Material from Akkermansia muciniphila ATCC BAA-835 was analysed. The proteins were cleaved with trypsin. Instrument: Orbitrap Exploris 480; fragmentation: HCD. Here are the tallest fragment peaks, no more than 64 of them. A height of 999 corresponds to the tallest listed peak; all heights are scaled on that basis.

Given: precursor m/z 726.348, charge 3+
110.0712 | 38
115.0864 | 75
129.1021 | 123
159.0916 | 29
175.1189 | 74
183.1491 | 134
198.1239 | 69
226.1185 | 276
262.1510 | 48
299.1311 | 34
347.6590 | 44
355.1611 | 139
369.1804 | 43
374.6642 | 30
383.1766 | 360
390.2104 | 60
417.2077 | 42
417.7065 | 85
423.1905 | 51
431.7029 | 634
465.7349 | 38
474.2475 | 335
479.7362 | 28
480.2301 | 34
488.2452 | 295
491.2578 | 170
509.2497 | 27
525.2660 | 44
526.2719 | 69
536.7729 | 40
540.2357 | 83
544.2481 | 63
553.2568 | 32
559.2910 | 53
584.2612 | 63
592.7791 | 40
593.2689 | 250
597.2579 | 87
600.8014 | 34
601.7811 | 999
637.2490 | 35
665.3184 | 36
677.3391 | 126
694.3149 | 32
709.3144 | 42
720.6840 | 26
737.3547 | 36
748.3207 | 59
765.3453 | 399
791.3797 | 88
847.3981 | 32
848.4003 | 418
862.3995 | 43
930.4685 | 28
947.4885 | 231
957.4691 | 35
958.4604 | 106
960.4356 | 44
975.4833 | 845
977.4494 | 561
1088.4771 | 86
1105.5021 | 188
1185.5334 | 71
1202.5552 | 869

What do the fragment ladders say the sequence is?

The precursor m/z of 726.348 at charge 3+ translates to a neutral mass of 2176.022 Da.

y series | from C-terminus | start H2O + H+ (19.018):
y1 175.1189: +156.1011 = R
y2 262.1510: +87.0321 = S
y3 390.2104: +128.0594 = Q
y4 491.2578: +101.0474 = T
y5 677.3391: +186.0813 = W
y6 791.3797: +114.0406 = N
y7 848.4003: +57.0206 = G
y8 977.4494: +129.0491 = E
y9 1105.5021: +128.0527 = Q
y10 1202.5552: +97.0531 = P
End of the y ladder to MH+: 974.47 = unidentified residues

The b ladder begins at 1.007 (a proton) and is read from the N-terminus:
b ion 540.2357: +539.2284 = unidentified residues
b ion 597.2579: +57.0222 = G
b ion 694.3149: +97.0570 = P
b ion 765.3453: +71.0304 = A
b ion 862.3995: +97.0542 = P
b ion 975.4833: +113.0838 = L/I

Sequence with mass gaps: (539.2284 Da)GPAPLPQEGNWTQSR. Leu and Ile weigh the same, so both are written L.

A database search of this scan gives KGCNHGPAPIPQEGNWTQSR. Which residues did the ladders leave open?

KGCNH accounts for the 539.2284 gap (calc. 539.227).
Peptide mass: 2176.023 Da (calculated).

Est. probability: 99%
Peaks accounted for: H immonium 110.0712; W immonium 159.0916; y1 175.1189; internal PQ-CO 198.1239; internal PQ 226.1185; y2 262.1510; b6²⁺ 299.1311; b7²⁺ 347.6590; internal PQE 355.1611; b8-NH3²⁺ 374.6642; b8²⁺ 383.1766; y3 390.2104; b9-NH3²⁺ 423.1905; b9²⁺ 431.7029; b10-NH3²⁺ 479.7362; b10²⁺ 488.2452; y4 491.2578; b11²⁺ 536.7729; b5 540.2357; y9-H2O²⁺ 544.2481; y9²⁺ 553.2568; y10-H2O²⁺ 592.7791; y10-NH3²⁺ 593.2689; b6 597.2579; b12²⁺ 600.8014; y10²⁺ 601.7811; b13²⁺ 665.3184; y5 677.3391; b7 694.3149; a8 737.3547; b8-NH3 748.3207; b8 765.3453; y6 791.3797; y7 848.4003; b9 862.3995; a10 947.4885; b10-H2O 957.4691; b10 975.4833; y8 977.4494; y9-NH3 1088.4771; y9 1105.5021; y10-NH3 1185.5334; y10 1202.5552